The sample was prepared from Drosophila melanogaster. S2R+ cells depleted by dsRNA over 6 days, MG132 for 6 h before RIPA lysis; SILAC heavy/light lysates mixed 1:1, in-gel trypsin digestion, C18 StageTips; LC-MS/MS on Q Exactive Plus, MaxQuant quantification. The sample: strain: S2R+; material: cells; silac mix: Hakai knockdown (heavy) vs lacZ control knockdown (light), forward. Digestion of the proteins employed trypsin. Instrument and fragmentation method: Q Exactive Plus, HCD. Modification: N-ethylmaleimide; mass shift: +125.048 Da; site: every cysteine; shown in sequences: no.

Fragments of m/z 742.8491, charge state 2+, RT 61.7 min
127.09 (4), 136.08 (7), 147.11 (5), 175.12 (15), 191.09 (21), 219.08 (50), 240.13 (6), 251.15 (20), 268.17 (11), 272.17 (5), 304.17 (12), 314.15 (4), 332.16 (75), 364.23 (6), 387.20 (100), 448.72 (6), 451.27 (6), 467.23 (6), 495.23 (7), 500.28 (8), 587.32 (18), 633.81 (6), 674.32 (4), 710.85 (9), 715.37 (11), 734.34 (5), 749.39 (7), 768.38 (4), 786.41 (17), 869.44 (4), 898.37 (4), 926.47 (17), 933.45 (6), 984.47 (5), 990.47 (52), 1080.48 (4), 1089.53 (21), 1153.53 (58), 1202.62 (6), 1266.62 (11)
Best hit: M[Oxidation]ALYGM[Oxidation]AQSIPDR [very strong, 99%]
PTMs: oxidation on M1 and oxidation on M6; Monoisotopic mass: 1483.6799 Da; Cleavages seen: 10 of 12; Precursor neutral mass: 1483.684 Da; Order taken from the database: M1-A2, P11-D12
Ions assigned: y3 387.20, b3 332.16, y10 1153.53, y9 990.47, b2 219.08, y10-CH4SO 1089.53, a2 191.09, y5 587.32, y7 786.41, y9-CH4SO 926.47, y1 175.12, a3 304.17, y11 1266.62, y6 715.37, b3-CH4SO 268.17, p-CH4SO^2 710.85, y4 500.28, b4 495.23, immonium Y 136.08, y8 933.45, y11^2 633.81, a4 467.23, y11-CH4SO 1202.62, b3-H2O 314.15, b10-H2O 1080.48
Probably mixed in: LHISPSNM[Oxidation]TNQNTSEYLEK, 3+, precursor 741.35. Ions: y1 147.11, b2 251.15, b3 364.23, b4 451.27, b7 749.39, y6 768.38